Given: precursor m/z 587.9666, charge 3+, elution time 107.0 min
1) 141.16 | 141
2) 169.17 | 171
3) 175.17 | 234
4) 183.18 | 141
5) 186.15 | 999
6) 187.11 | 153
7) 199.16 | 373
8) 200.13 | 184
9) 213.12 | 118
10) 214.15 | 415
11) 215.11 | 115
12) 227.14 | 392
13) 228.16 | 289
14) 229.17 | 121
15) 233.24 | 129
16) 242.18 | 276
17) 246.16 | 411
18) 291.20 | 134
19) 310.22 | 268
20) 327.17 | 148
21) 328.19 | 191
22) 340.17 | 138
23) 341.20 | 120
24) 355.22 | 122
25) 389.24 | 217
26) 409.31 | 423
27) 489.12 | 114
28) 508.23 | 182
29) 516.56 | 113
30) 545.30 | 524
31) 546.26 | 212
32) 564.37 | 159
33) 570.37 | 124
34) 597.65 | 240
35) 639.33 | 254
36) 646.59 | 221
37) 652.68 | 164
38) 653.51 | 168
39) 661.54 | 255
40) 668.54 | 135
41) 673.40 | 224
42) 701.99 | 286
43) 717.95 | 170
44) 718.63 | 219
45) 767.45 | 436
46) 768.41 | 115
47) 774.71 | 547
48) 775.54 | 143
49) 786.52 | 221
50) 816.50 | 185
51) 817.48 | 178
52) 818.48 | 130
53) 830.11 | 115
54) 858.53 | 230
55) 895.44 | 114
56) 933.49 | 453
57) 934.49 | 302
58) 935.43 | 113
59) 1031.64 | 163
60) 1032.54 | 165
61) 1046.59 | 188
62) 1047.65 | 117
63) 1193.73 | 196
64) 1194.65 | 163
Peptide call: [+42.0106]-ALTVPELTQQMFDAR
Conf.: fairly confident, 90%
Elemental formula: C77H124N20O25S | Monoisotopic mass: 1760.8767 Da | Matched intensity: 29% | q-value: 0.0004
Interpreted peaks:
y1 +R	175.17
y2 +A	246.16
y4 +FD	508.23
y5 +M	639.33
y6 +Q	767.45
y7 +Q	895.44
y11^2	668.54
y12^2 +V	717.95
b2 +[+42.0106]-AL	227.14
b3 +T	328.19
b4^2 +V	214.15
b6 +PE	653.51
b3-H2O	310.22
b4-H2O	409.31
a2	199.16

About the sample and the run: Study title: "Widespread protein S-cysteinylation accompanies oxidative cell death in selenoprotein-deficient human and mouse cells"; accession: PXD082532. The study covers Homo sapiens and Mus musculus. The study asks whether disrupting selenocysteine metabolism upstream of GPX4 drives oxidative cell death, measuring protein S-cysteinylation. PSTK-knockout human HT-1080 cells and Txnrd1-knockout mouse Pfa1 cells were treated with or without buthionine sulfoximine to deplete glutathione, in the presence of liproxstatin-1, and cysteinylated, NEM-capped and unmodified cysteines were quantified in the same run. The sample: extract: in-gel tryptic digest. The digest was prepared with trypsin. Measured on Orbitrap Fusion Lumos (HCD). Fragment masses are of low resolution, good to about 0.5 m/z.